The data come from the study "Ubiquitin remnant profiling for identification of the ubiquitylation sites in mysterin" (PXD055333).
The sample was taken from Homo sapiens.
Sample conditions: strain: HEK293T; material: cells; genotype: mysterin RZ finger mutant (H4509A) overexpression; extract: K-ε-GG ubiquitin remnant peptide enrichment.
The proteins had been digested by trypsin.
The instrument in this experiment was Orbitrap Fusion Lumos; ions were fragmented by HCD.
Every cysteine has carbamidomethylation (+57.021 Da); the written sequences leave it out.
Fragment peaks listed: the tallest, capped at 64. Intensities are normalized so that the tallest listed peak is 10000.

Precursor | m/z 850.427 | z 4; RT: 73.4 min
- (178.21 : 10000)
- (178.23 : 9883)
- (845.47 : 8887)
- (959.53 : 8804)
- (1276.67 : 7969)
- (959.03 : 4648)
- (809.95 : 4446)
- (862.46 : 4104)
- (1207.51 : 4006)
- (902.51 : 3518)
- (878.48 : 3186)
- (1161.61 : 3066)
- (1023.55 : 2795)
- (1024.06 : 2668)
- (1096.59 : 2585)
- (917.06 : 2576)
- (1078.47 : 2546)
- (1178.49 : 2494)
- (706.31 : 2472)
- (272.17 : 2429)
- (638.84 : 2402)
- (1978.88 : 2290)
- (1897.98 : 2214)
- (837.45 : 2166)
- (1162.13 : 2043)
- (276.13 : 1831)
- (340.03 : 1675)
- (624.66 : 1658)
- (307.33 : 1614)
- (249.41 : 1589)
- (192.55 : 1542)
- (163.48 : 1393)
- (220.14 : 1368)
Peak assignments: {"1276.67": "y(9)+", "638.84": "y(9)++", "809.95": "y(12)++", "845.47": "y(13)++", "959.03": "y(15)++", "1096.59": "y(17)++", "706.31": "b(7)+", "1078.47": "b(11)+", "1207.51": "b(12)+", "1161.61": "y(8)-H2O+", "959.53": "y(15)++ isotope"}
Putative peptide: YGEDGLAGESVEFQNLATLKPSNK[GG]AFEK[GG]K
Reliability: unlikely, 15%
Lower-ranked matches: YGEDGLAGESVEFQNLATLKPSNKAFEK[GG]K[GG] - unlikely, 10%; YGEDGLAGESVEFQNLATLKPSNK[GG]AFEKK[GG] - unlikely, 10%